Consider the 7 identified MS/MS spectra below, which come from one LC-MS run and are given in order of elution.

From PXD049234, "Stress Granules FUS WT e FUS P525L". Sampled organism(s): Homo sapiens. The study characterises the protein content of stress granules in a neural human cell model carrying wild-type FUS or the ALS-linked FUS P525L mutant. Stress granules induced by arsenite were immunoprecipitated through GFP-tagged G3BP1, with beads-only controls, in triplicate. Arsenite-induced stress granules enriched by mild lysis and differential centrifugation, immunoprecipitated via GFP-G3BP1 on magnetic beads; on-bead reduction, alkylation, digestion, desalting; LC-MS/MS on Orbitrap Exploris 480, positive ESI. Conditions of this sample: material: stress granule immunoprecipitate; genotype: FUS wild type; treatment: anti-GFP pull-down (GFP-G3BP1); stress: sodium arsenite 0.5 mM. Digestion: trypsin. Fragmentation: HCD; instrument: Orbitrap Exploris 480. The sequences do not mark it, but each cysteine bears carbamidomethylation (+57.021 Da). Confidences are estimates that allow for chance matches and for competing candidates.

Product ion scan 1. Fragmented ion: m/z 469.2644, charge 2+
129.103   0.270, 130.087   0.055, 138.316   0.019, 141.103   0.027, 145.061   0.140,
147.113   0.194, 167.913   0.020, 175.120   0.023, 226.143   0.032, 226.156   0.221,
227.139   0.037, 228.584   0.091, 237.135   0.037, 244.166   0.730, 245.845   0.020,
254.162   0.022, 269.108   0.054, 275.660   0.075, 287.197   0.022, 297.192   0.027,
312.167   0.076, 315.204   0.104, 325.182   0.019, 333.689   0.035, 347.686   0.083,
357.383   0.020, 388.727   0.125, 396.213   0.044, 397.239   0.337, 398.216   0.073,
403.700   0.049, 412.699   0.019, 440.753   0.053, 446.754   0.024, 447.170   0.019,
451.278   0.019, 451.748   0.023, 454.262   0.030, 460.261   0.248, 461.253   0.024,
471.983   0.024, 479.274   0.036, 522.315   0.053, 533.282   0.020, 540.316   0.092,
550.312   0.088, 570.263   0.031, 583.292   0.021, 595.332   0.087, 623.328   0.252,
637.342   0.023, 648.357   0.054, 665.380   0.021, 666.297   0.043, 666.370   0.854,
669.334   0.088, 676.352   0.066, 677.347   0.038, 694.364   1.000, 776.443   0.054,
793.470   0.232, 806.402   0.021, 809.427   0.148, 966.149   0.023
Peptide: GSPRPQAPK, 99%
Molecular formula: C40H68N14O12
Backbone bonds with an ion: 6 of 8
Precursor neutral mass: 936.514 Da
Annotated peaks: y(1) at 147.113 | y(2) at 244.166 | y(3) at 315.204 | y(5) at 540.316 | y(7) at 793.470 | y(7) 2+ at 397.239 | y(8) 2+ at 440.753 | b(2) at 145.061 | b(4) at 398.216 | b(6) at 623.328 | b(6) 2+ at 312.167 | b(7) at 694.364 | b(7) 2+ at 347.686 | b(8) 2+ at 396.213 | y(1)-H2O at 129.103 | y(1)-NH3 at 130.087 | y(2)-H2O at 226.156 | y(2)-NH3 at 227.139 | y(3)-H2O at 297.192 | y(7)-NH3 at 776.443 | y(7)-NH3 2+ at 388.727 | b(7)-H2O at 676.352 | a(6) at 595.332 | a(7) at 666.370 | precursor-H2O 2+ at 460.261 | int(PR) at 254.162 | int(PRPQ) at 479.274 | int(PRPQA) at 550.312

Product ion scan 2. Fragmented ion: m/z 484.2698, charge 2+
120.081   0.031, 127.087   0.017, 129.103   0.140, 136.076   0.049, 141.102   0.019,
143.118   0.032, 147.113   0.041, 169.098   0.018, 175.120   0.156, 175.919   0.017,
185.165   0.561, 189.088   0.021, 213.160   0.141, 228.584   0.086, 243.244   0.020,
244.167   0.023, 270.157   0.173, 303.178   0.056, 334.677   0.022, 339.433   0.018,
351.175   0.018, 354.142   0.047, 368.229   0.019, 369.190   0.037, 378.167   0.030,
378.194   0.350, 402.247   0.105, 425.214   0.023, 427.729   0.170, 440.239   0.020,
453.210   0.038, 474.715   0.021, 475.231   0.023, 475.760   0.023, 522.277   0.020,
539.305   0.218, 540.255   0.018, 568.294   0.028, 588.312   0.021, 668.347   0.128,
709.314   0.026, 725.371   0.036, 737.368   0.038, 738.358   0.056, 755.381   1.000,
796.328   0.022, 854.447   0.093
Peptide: LVSEHVQR, 99%
Molecular formula: C41H70N14O13
Backbone bonds with an ion: 7 of 7
Precursor neutral mass: 966.525 Da
Annotated peaks: y(1) at 175.120 | y(2) at 303.178 | y(3) at 402.247 | y(4) at 539.305 | y(4) 2+ at 270.157 | y(5) at 668.347 | y(5) 2+ at 334.677 | y(6) at 755.381 | y(6) 2+ at 378.194 | y(7) at 854.447 | y(7) 2+ at 427.729 | b(2) at 213.160 | y(4)-NH3 at 522.277 | y(6)-H2O at 737.368 | y(6)-NH3 at 738.358 | y(6)-H2O 2+ at 369.190 | a(2) at 185.165 | precursor-NH3 2+ at 475.760 | int(SEH) at 354.142 | int(VSEH) at 453.210

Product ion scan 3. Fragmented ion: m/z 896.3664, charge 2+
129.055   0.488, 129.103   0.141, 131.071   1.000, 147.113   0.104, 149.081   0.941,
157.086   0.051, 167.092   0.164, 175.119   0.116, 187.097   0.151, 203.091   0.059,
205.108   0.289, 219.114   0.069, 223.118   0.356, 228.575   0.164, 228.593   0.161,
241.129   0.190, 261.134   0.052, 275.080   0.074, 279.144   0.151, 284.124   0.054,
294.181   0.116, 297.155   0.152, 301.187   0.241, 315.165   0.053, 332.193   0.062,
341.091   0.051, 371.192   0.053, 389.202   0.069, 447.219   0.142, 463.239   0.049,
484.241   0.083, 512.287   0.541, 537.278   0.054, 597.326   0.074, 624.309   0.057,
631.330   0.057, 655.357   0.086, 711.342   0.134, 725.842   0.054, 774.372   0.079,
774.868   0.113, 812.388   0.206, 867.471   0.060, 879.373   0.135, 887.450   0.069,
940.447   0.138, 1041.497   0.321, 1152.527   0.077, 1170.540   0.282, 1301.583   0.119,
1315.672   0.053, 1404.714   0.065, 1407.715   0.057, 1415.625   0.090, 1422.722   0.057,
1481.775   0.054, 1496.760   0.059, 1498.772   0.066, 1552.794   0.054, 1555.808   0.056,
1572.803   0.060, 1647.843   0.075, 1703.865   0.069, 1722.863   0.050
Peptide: ESCNMETQTSSTFNR, 99%
Molecular formula: C69H110N22O30S2
Backbone bonds with an ion: 10 of 14
Precursor neutral mass: 1790.718 Da
Annotated peaks: y(1) at 175.119 | y(4) at 537.278 | y(5) at 624.309 | y(6) at 711.342 | y(7) at 812.388 | y(8) at 940.447 | y(9) at 1041.497 | y(10) at 1170.540 | y(11) at 1301.583 | y(12) at 1415.625 | y(10)-H2O at 1152.527

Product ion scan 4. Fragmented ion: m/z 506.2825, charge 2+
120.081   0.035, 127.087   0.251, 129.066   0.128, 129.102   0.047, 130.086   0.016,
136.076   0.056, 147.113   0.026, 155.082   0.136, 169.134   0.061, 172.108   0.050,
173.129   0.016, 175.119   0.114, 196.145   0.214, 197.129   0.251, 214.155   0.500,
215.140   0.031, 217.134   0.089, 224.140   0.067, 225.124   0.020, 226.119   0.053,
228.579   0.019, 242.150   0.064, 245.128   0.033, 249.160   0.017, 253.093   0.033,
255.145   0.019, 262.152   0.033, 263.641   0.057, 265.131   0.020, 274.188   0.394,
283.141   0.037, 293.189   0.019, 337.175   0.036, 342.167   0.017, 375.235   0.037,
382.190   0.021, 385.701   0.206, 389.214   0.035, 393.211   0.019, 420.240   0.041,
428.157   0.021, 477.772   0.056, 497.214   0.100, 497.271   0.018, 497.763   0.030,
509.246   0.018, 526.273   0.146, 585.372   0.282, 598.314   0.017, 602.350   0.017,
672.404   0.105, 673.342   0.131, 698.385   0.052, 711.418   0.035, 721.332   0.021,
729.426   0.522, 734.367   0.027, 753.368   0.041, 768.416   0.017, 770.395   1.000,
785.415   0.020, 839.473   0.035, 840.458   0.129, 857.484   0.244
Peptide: GPQGSPLLSR, 99%
Molecular formula: C43H74N14O14
Backbone bonds with an ion: 8 of 9
Precursor neutral mass: 1010.550 Da
Annotated peaks: y(1) at 175.119 | y(2) at 262.152 | y(3) at 375.235 | y(5) at 585.372 | y(5) 2+ at 293.189 | y(6) at 672.404 | y(7) at 729.426 | y(8) at 857.484 | y(9) 2+ at 477.772 | b(2) at 155.082 | b(3) at 283.141 | y(7)-H2O at 711.418 | y(8)-H2O at 839.473 | y(8)-NH3 at 840.458 | y(8)-H2O 2+ at 420.240 | b(3)-H2O at 265.131 | a(2) at 127.087 | a(3) at 255.145
Likely also present: QIPFHDVR, 2+, precursor 506.27. Ions: b(2) at 242.150 | y(2) at 274.188 | y(3) at 389.214 | y(4) at 526.273 | y(5) at 673.342 | y(6) at 770.395

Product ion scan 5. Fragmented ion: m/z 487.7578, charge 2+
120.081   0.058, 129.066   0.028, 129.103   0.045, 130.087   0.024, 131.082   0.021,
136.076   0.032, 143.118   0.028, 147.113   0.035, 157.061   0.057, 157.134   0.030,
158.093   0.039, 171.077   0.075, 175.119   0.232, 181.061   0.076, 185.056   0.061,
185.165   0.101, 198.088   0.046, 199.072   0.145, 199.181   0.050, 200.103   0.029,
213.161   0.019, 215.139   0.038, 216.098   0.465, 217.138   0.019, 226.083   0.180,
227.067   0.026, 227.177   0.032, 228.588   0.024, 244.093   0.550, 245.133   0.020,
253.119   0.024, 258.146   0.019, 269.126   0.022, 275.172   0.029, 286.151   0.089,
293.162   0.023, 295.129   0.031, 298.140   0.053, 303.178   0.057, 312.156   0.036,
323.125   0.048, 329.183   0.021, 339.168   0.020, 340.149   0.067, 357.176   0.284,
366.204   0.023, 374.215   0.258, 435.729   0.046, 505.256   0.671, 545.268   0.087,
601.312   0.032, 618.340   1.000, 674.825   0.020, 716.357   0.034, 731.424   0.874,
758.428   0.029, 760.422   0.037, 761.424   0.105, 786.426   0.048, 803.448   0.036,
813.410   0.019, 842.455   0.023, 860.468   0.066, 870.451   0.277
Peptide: NELLMAQR, 99%
Molecular formula: C40H71N13O13S
Backbone bonds with an ion: 7 of 7
Precursor neutral mass: 973.501 Da
Annotated peaks: y(1) at 175.119 | y(2) at 303.178 | y(3) at 374.215 | y(4) at 505.256 | y(5) at 618.340 | y(6) at 731.424 | y(7) at 860.468 | b(2) at 244.093 | b(3) at 357.176 | y(1)-NH3 at 158.093 | y(2)-NH3 at 286.151 | y(7)-H2O at 842.455 | b(2)-H2O at 226.083 | b(2)-NH3 at 227.067 | b(3)-H2O at 339.168 | b(3)-NH3 at 340.149 | a(2) at 216.098 | a(3) at 329.183 | int(LL-CO) at 199.181 | int(AQ) at 200.103 | int(LM-CO) at 217.138 | int(LL) at 227.177 | int(LM) at 245.133

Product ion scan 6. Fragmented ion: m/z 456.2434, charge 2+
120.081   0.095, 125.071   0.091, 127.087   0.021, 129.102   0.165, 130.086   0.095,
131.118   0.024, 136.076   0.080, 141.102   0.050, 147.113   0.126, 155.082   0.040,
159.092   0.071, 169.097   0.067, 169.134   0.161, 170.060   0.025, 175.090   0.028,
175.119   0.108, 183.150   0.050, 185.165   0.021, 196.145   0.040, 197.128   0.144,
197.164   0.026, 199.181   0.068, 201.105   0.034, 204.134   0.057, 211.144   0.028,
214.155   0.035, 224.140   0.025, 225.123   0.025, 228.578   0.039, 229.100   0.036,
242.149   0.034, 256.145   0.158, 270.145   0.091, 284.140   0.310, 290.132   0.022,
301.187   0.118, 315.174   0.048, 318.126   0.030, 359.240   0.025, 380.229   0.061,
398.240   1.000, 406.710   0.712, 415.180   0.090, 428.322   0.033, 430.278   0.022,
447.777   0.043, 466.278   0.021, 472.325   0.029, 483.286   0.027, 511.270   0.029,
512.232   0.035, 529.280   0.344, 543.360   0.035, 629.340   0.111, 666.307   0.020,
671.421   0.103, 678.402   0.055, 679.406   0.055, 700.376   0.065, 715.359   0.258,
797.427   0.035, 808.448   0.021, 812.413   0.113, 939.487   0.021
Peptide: VPWMPPGK, 99%
Molecular formula: C44H66N10O9S
Backbone bonds with an ion: 7 of 7
Precursor neutral mass: 910.472 Da
Annotated peaks: y(1) at 147.113 | y(2) at 204.134 | y(3) at 301.187 | y(4) at 398.240 | y(5) at 529.280 | y(6) at 715.359 | y(7) at 812.413 | y(7) 2+ at 406.710 | b(2) at 197.128 | y(1)-H2O at 129.102 | y(1)-NH3 at 130.086 | y(4)-H2O at 380.229 | a(2) at 169.134 | int(PG-CO) at 127.087 | int(PG) at 155.082 | int(MP-CO) at 201.105 | int(MP) at 229.100 | int(PW-CO) at 256.145 | int(PW) at 284.140 | int(WM-CO) at 290.132 | int(WM) at 318.126 | int(PWM) at 415.180 | int(PWMP) at 512.232 | int(PWMPPG) at 666.307 | Imm-W at 159.092

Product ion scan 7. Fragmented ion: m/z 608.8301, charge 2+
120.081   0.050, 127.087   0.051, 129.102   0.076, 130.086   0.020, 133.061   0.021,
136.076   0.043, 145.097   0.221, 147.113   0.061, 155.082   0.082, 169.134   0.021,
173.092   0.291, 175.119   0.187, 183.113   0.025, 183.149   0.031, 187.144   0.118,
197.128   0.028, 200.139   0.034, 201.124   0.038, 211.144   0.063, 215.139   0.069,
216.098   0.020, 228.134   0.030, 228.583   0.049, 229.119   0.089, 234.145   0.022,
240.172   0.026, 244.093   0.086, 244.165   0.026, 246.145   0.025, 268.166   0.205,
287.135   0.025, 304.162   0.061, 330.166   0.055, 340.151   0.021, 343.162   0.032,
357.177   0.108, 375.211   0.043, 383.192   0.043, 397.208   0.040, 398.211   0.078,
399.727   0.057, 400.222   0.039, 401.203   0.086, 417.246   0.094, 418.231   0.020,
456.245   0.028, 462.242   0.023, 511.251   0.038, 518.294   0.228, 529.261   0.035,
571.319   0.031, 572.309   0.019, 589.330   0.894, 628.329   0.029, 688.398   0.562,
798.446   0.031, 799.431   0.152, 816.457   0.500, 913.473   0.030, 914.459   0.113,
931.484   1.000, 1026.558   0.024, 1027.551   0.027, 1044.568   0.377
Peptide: ATLDQVATLER, 99%
Molecular formula: C51H89N15O19
Backbone bonds with an ion: 9 of 10
Precursor neutral mass: 1215.646 Da
Annotated peaks: y(1) at 175.119 | y(2) at 304.162 | y(3) at 417.246 | y(4) at 518.294 | y(5) at 589.330 | y(6) at 688.398 | y(7) at 816.457 | y(8) at 931.484 | y(9) at 1044.568 | b(2) at 173.092 | b(4) at 401.203 | b(5) at 529.261 | b(6) at 628.329 | y(2)-NH3 at 287.135 | y(3)-NH3 at 400.222 | y(5)-H2O at 571.319 | y(5)-NH3 at 572.309 | y(7)-H2O at 798.446 | y(7)-NH3 at 799.431 | y(7)-H2O 2+ at 399.727 | y(8)-H2O at 913.473 | y(8)-NH3 at 914.459 | y(9)-H2O at 1026.558 | y(9)-NH3 at 1027.551 | b(2)-H2O at 155.082 | b(3)-H2O at 268.166 | b(4)-H2O at 383.192 | b(5)-H2O at 511.251 | a(2) at 145.097 | int(TL-CO) at 187.144 | int(TL-H2O) at 197.128 | int(QV-CO) at 200.139 | int(LD-CO) at 201.124 | int(TL) at 215.139 | int(DQ-CO) at 216.098 | int(QV) at 228.134 | int(LD) at 229.119 | int(DQ) at 244.093 | int(TLD) at 330.166 | int(DQV) at 343.162 | int(LDQ) at 357.177 | int(LDQV) at 456.245